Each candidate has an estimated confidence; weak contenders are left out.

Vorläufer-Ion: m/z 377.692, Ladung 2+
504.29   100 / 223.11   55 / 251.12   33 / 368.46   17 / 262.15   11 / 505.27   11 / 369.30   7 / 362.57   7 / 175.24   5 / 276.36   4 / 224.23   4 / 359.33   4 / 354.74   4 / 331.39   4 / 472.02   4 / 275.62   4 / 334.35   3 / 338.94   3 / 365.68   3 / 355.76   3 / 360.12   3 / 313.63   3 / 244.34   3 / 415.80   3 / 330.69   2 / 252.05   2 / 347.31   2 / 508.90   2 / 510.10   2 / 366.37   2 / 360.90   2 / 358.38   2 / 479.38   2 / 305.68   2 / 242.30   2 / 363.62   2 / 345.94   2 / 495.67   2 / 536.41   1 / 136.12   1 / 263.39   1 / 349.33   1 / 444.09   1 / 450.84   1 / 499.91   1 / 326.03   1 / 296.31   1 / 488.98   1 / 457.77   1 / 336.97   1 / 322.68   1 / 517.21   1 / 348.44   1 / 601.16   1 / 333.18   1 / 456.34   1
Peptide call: YSAANTK (60%) / other (40%)
Interpreted peaks:
* 223.11 = a2
* 251.12 = b2
* 368.46 = p-H2O^2
* 504.29 = y5
* 505.27 = y5 M+1

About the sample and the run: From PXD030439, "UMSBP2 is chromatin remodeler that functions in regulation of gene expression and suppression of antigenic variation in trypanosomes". The biological material was derived from Trypanosoma brucei. Cell lysate passed over TbUMSBP2 affinity column; high-salt eluates separated by SDS-PAGE, bands excised and trypsin-digested; peptides analysed by LC-MS/MS on LTQ Orbitrap. The proteins had been digested by trypsin. The instrument was LTQ Orbitrap, and the fragmentation method was CID. Fragment m/z values are accurate only to about 0.5.